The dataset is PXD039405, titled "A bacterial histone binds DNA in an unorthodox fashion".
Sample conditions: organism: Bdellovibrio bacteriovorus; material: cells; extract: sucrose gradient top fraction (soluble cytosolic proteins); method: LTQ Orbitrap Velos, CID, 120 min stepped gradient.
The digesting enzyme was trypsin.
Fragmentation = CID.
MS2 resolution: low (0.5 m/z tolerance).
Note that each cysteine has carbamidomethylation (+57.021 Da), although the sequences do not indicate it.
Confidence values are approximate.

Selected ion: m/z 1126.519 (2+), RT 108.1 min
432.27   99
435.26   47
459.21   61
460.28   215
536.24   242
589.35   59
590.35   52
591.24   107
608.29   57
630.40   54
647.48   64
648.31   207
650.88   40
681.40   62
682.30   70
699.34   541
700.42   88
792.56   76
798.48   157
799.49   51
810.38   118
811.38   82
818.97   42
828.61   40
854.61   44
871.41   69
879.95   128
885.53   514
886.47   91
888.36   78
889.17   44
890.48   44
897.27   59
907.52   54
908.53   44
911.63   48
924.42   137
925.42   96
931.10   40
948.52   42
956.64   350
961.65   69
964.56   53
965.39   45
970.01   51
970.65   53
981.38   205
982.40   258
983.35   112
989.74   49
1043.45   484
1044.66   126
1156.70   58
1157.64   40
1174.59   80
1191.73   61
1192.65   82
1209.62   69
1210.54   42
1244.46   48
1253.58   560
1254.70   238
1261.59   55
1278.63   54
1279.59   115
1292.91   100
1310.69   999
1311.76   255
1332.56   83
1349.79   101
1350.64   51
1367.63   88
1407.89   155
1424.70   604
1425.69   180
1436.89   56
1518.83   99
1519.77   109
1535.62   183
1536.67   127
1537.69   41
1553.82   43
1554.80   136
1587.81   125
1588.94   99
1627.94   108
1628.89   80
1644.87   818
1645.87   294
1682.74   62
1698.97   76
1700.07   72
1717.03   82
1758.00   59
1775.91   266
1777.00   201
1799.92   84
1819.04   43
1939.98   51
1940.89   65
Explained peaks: 1310.69 [y13], 1644.87 [y16], 1424.70 [y14], 1253.58 [y12], 699.34 [y6], 885.53 [y8], 1043.45 [y10], 956.64 [y9], 1645.87 [y16 isotope], 1775.91 [y17], 982.40 [b10-17], 1311.76 [y13 isotope], 536.24 [y5], 1254.70 [y12 isotope], 460.28 [b5-17], 648.31 [b7-17], 981.38 [b10-18], 1777.00 [y17 isotope], 1535.62 [b16-18], 1425.69 [y14 isotope], 798.48 [y7], 924.42 [b9-18], 1587.81 [y15], 810.38 [b8-18], 1279.59 [b13-17], 983.35 [b10-17 isotope], 591.24 [b6-17], 1588.94 [y15 isotope], 886.47 [y8 isotope], 1367.63 [b14], 700.42 [y6 isotope], 1799.92 [b18-18], 1717.03 [b17], 1192.65 [b12-17], 1698.97 [b17-18], 1700.07 [b17-18 isotope], 682.30 [y6-17], 1209.62 [b12], 681.40 [y6-18], 459.21 [b5-18], 1191.73 [b12-18], 1156.70 [y11], 608.29 [b6], 1278.63 [b13-18], 799.49 [y7 isotope], 970.01 [y18(2+)], 435.26 [y4], 1553.82 [b16], 1210.54 [b12 isotope], 1157.64 [y11 isotope]
Sequence: QGGAYMGYNGPLSASVYTSNSK (confident)
PTMs: none | Chemical formula: C97H146N26O34S | Calculated monoisotopic mass: 2251.0215 Da | Share of listed intensity explained: 74% | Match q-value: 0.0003 | Taxon: Bdellovibrio bacteriovorus | Neutral mass: 2251.023 Da | Order taken from the database: Q1-A4, S19-K22